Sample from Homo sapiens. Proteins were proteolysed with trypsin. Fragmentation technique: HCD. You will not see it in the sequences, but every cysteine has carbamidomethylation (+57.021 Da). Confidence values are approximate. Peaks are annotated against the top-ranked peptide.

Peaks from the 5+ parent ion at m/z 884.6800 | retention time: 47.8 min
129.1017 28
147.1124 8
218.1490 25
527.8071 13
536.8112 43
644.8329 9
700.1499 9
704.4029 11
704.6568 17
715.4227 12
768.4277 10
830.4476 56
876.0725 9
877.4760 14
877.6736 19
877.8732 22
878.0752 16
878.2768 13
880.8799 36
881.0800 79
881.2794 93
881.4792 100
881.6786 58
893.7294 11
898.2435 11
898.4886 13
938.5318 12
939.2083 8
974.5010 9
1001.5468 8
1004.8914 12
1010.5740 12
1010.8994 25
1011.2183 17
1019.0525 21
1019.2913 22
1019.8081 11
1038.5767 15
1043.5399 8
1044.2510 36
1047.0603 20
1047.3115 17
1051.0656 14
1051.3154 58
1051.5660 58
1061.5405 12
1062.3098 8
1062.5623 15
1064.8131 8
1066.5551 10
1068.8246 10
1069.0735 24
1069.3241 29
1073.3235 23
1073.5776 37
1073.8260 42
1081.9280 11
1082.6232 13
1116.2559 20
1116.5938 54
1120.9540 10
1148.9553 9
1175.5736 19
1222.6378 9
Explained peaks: prec-NH3^5 M+2 881.48 | prec-NH3^5 M+1 881.28 | prec-NH3^5 881.08 | prec-NH3^5 M+3 881.68 | b7 830.45 | b29+++ M+1 1116.59 | y9++ 536.81 | prec-H2O^5 880.88 | y26+++ 1044.25 | y1-H2O 129.10 | y2 218.15 | y25+++ M+1 1010.90 | b29+++ 1116.26 | b11 1175.57 | y9-H2O++ 527.81 | y23+++ 938.53 | y25+++ 1010.57 | b6 715.42 | b10 1061.54 | y27+++ 1081.93 | b9 974.50 | b12++ 644.83 | y29+++ 1148.96 | y1 147.11
Ranking:
- GIFRQIDSGSNLTTDLIVQRIITNRLEYEARNQKKEAK with an M+1 precursor	0.85
- anything else	0.15
PTMs: none
Formula: C191H321N59O61
Explained intensity: 53%
Bond coverage: 11 of 37
Protein: Ethanolamine-phosphate cytidylyltransferase (PCYT2, Q99447)
Residues: 329-366
Taxon: Homo sapiens
Measured neutral mass: 4418.364 Da (M+1 peak)
Residues whose order the peaks leave open: G1-I6, S8-G9, T14-D15, L16-E29, A30-E36